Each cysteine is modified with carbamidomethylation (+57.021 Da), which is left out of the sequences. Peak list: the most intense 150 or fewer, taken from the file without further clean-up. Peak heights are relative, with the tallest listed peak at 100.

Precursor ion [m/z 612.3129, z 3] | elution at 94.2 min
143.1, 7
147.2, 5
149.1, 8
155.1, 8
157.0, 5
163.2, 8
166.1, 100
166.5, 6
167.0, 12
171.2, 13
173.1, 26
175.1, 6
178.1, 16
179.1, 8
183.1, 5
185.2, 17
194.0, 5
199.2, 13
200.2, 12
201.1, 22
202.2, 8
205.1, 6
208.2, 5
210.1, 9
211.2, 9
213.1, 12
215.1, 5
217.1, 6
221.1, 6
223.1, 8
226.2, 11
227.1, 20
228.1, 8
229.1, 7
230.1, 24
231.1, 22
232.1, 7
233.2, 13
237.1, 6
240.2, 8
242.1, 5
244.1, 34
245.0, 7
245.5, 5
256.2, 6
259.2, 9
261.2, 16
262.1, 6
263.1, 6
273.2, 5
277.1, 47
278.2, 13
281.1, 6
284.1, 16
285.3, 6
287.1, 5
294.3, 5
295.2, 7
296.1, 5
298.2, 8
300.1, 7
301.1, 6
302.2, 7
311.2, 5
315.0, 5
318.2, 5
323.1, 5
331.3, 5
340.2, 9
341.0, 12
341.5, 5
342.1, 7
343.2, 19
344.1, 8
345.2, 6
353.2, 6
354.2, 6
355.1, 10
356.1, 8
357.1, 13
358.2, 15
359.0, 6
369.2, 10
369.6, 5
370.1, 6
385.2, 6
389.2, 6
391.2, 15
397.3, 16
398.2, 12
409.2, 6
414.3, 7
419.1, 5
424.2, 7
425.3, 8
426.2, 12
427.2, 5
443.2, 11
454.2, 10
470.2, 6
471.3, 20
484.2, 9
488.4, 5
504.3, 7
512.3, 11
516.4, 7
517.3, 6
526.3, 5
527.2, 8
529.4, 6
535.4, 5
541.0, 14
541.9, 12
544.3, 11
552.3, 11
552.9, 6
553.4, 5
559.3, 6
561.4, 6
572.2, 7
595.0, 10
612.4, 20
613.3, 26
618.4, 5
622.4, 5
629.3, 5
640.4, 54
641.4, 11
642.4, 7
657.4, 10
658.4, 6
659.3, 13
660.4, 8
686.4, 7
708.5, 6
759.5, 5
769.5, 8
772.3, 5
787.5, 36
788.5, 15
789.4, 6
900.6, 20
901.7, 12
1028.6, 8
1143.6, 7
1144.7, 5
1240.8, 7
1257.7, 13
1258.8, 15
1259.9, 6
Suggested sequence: KDPEGLFLQDNIVAEF
Estimated probability: 99%
Lower-ranked matches: none close
Elemental formula: C84H127N19O27 | Error: +1.1 ppm | Explained intensity: 26% | Measured neutral mass: 1833.917 Da | Termini: one end was not made by the enzyme | Stretches of unproven order: K1-D2, I12-A14
Matched peaks:
166.1,y1
295.2,y2
244.1,b2
171.2,b3++
470.2,b4
527.2,b5
640.4,b6
787.5,b7
900.6,b8
1028.6,b9
1143.6,b10
1257.7,b11
277.1,y2-H2O
226.2,b2-H2O
641.4,b6 iso1
788.5,b7 iso1
901.7,b8 iso1
1144.7,b10 iso1

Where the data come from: Enzyme used for proteolysis: trypsin. Peptide fragmentation: HCD. Fragment tolerance: 0.5 m/z.